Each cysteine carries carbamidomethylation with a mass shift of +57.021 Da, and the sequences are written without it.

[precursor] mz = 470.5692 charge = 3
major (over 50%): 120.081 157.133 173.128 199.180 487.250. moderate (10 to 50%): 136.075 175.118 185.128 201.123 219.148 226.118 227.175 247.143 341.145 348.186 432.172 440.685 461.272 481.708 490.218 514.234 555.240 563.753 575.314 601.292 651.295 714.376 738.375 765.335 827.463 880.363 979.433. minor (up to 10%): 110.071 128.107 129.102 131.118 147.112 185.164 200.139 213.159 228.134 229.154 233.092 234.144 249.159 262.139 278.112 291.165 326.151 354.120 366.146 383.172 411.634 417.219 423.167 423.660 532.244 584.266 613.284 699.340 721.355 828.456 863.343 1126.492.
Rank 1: ALVFVDNHD(-18.01)NQR
Confidence in the match: likely, 80%
Neutral mass: 1408.686 Da
Assigned peaks: 110.071 is imm(H), 120.081 is imm(F), 157.133 is a2, 175.118 is y1, 185.128 is b2, 326.151 is y5^2, 383.172 is y6^2, 417.219 is y3, 432.172 is y7-17^2, 440.685 is y7^2, 481.708 is y8-17^2, 490.218 is y8^2, 514.234 is y4, 555.240 is y9-17^2, 563.753 is y9^2, 613.284 is y10^2, 651.295 is y5, 765.335 is y6, 863.343 is y7-17, 880.363 is y7, 979.433 is y8, 1126.492 is y9

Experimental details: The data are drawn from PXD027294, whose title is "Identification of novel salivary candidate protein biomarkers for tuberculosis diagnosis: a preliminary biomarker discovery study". Derived from Homo sapiens. Recorded for this sample: material: saliva. Digestion of the proteins employed trypsin. Spectra were acquired by HCD fragmentation; the instrument was Q Exactive.